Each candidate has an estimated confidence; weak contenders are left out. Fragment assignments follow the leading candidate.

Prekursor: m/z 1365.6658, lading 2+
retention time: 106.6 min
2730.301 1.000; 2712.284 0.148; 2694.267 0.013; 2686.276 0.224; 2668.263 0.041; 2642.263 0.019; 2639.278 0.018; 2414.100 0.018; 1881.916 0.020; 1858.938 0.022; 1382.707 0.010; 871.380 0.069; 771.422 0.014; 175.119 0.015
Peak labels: 175.119: y1 | 871.380: b8
Putative peptide: LTTPTYGDLNHLVSATMSGVTTC[Carbamidomethyl]LR plus a sodium ion in place of a proton (+21.982 Da), site not determined
P(correct): 40%
Lower-ranked matches: n/a

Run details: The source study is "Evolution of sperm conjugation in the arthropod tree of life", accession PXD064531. Recorded for this sample: organism: Cuerna striata; material: spermatostyles (pooled from several males); extract: SDS-PAGE gel slice, in-gel tryptic digest; fraction: gel slice 4. Cleaved with trypsin. The measurements were made on Orbitrap Fusion Lumos.